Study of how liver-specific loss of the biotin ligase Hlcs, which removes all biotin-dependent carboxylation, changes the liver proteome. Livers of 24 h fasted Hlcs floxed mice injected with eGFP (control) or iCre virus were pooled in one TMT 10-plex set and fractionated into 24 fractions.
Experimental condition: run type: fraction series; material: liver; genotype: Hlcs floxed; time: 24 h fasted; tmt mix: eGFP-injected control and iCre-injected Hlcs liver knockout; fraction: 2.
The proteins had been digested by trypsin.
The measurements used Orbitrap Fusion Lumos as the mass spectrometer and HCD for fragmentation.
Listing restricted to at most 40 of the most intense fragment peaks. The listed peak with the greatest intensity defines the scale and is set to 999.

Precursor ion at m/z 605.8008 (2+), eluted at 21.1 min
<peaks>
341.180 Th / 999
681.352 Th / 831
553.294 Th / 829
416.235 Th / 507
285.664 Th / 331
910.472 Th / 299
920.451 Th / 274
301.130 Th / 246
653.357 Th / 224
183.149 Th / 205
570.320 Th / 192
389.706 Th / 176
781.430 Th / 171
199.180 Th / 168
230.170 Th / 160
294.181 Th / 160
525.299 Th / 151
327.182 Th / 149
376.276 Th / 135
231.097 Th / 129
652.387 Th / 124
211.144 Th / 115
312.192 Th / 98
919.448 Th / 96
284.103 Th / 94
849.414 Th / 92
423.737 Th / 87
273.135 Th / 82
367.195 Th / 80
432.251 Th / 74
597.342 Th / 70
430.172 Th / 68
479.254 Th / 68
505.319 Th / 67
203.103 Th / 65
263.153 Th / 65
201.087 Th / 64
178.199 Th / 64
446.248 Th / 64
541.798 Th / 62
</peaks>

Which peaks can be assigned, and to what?
376.276 [y1 +K(+229.16)], 505.319 [y2 +E], 652.387 [y3 +F], 781.430 [y4 +E], 910.472 [y5 +E], 301.130 [b2 +YH], 430.172 [b3 +E], 273.135 [a2], 230.170 [whole tag]

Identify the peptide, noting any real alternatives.
YHEEFEK(+229.16) (firm)

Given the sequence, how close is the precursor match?
The calculated m/z is 605.8007, so the error is +0.1 ppm.

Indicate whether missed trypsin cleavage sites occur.
None present.

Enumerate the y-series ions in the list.
y1, y2, y3, y4 and y5.